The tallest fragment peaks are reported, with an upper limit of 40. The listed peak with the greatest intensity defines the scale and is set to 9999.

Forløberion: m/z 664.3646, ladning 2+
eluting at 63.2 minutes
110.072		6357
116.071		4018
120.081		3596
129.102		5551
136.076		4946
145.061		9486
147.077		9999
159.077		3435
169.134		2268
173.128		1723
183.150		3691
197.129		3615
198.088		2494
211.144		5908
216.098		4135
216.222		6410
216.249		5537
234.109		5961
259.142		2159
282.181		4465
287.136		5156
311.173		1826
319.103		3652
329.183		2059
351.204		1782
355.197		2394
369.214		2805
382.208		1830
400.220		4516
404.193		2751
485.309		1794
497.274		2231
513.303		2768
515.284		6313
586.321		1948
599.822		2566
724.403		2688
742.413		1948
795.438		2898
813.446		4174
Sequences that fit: {"ASGALLGTAAPLASGA": 0.99}
Theoretical neutral mass: 1326.7143 Da
Error: +0.2 ppm
Backbone bonds with an ion: 9 of 15
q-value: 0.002
Source protein: Uncharacterized protein (HERILL_LOCUS8684, A0A7R8URU7)
Precursor neutral mass: 1326.715 Da
Order not shown by the fragments: A1-S2, G7-A9, P11-A13, G15-A16
Marked peaks:
110.072		6357 "?"
116.071		4018 "?"
120.081		3596 "?"
129.102		5551 "?"
136.076		4946 "?"
145.061		9486 "int(SG)"
147.077		9999 "y2"
159.077		3435 "b2"
169.134		2268 "?"
173.128		1723 "?"
183.150		3691 "int(PL-CO)"
197.129		3615 "?"
198.088		2494 "b3-H2O"
211.144		5908 "int(PL)"
216.098		4135 "b3"
216.222		6410 "?"
216.249		5537 "?"
234.109		5961 "y3"
259.142		2159 "a4"
282.181		4465 "int(APL)"
287.136		5156 "b4"
311.173		1826 "?"
319.103		3652 "?"
329.183		2059 "int(SGAL)"
351.204		1782 "?"
355.197		2394 "?"
369.214		2805 "int(PLAS)"
382.208		1830 "b5-H2O"
400.220		4516 "b5"
404.193		2751 "?"
485.309		1794 "a6"
497.274		2231 "y6-H2O"
513.303		2768 "b6"
515.284		6313 "y6"
586.321		1948 "y7"
599.822		2566 "?"
724.403		2688 "b9-H2O"
742.413		1948 "b9"
795.438		2898 "b10-H2O"
813.446		4174 "b10"

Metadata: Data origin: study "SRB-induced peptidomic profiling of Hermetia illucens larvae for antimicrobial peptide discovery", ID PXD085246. Material from Hermetia illucens was analysed. Sample details: material: whole larvae; time: fifth-instar larvae, 24 h after challenge; treatment: untreated control; extract: 8 M urea lysate, ultrafiltration filtrate (peptides). The experiment did not involve protease digestion of the sample. Spectra were recorded on Q Exactive HF-X using HCD fragmentation.